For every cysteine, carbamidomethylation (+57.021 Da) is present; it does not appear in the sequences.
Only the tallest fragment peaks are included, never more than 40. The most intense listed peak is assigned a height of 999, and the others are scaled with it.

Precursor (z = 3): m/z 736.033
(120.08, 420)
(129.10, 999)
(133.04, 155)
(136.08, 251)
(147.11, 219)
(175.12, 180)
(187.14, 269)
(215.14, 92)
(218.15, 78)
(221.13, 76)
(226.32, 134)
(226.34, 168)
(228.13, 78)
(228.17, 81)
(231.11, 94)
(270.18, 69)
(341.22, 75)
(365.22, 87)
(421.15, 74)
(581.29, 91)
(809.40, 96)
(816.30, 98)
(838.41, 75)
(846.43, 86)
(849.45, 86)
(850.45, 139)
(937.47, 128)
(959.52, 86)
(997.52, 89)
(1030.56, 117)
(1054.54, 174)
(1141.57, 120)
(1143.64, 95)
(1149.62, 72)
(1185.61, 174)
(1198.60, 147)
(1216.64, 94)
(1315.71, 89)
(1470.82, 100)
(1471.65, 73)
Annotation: y1 +K (147.11), y2 +A (218.15), y3 +F (365.22), y5 +TD (581.29), y7 +EV (809.40), y8 +Q (937.47), y10 +LV (1149.62), b3 +CPY (421.15), b6 +EEH (816.30), y1-H2O (129.10), a1 (133.04), int LVQ (341.22), immonium F (120.08), immonium Y (136.08)
Top candidate: CPYEEHIKLVQEVTDFAK
Estimated confidence: almost certain, 99%
Alternatives: none in contention
Intensity explained: 49% | Bonds covered: 9 of 17 | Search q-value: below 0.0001 | Taxon: Rattus norvegicus | Neutral mass: 2205.077 Da

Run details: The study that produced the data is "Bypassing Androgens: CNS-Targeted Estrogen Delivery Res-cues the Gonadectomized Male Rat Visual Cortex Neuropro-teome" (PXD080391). The analysed material came from Rattus norvegicus. Experimental condition: strain: Brown Norway; material: visual cortex; treatment: orchiectomy. Digested with trypsin. What were the spectra measured on? Orbitrap Exploris 480.